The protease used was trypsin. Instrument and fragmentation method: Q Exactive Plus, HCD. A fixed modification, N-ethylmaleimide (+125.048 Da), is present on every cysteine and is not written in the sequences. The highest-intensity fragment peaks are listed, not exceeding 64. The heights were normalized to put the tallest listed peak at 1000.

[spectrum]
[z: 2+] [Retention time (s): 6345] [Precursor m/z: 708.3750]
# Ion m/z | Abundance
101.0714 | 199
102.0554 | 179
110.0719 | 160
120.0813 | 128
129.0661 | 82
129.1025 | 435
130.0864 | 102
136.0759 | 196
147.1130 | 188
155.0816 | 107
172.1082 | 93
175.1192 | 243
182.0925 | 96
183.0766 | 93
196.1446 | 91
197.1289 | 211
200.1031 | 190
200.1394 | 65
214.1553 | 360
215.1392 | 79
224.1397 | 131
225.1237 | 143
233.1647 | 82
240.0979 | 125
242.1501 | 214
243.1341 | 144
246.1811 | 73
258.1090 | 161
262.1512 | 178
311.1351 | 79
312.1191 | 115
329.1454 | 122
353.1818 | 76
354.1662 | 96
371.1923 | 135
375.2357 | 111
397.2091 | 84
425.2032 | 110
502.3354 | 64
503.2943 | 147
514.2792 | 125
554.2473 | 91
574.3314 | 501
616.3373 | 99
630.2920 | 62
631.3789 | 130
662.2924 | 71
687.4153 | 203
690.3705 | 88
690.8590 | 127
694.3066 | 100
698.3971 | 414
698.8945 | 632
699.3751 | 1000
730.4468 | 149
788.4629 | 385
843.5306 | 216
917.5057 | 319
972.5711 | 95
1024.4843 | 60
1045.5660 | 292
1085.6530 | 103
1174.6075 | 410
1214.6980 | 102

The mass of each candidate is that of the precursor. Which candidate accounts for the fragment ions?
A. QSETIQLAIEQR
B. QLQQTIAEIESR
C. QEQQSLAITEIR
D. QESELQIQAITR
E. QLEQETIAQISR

Answer: E
Looking at matched b and y ions, we get 2 for A, 4 for B, 3 for C, 2 for D and 12 for E.

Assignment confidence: 0.99
Labelled peaks: y1+ (175.1192), y2+ (262.1512), y3+ (375.2357), y4+ (503.2943), y5+ (574.3314), y6+ (687.4153), y7+ (788.4629), y8+ (917.5057), y9+ (1045.5660), y10+ (1174.6075), b2+ (242.1501), b3+ (371.1923), y9-H2O++ (514.2792), b2-H2O+ (224.1397), b2-NH3+ (225.1237), b3-H2O+ (353.1818), b3-NH3+ (354.1662), a1+ (101.0714), a2+ (214.1553), precursor-H2O++ (699.3751), internal AQ-CO (172.1082), internal TI-H2O (197.1289), internal AQ (200.1031), internal TI (215.1392), internal EQ-H2O (240.0979), internal LE (243.1341), internal EQ (258.1090), immonium E (102.0554)